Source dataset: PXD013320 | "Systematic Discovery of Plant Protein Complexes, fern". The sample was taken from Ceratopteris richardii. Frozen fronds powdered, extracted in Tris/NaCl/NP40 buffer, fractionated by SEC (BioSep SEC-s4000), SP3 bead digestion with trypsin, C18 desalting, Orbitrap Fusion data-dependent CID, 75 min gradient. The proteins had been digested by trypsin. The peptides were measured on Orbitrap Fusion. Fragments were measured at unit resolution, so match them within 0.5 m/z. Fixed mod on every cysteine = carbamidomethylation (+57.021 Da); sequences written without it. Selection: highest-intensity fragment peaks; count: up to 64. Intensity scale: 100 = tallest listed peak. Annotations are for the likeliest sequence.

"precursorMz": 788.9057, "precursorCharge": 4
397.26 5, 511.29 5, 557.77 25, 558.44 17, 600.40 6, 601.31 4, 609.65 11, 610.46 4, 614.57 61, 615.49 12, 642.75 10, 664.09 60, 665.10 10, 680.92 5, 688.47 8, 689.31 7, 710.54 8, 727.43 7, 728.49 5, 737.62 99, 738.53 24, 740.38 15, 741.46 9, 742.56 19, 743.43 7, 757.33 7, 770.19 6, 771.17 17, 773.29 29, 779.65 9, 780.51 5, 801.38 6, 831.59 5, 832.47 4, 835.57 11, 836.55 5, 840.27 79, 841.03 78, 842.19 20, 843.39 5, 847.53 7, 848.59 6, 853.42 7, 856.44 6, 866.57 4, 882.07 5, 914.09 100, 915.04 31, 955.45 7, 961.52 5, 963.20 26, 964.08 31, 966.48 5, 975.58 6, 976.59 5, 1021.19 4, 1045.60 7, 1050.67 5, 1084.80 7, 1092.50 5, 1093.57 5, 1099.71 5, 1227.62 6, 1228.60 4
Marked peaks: b10²⁺ 557.77, y18³⁺ 609.65, b11²⁺ 614.57, y19³⁺ 642.75, b12²⁺ 664.09, y8 727.43, b13²⁺ 737.62, b7-NH3 740.38, b7-NH3 isotope 741.46, y15²⁺ 742.56, b7 757.33, b21³⁺ 771.17, b15²⁺ 835.57, y17²⁺ 840.27, b8 856.44, y18²⁺ 914.09, y10 955.45, y21²⁺ 1084.80, b20²⁺ 1099.71, b11 1227.62, b11 isotope 1228.60
Match: HIQHLAGVEELVM(ox)PVPAFNVIN(deam)GGSHAGNK
Reliability: 0.80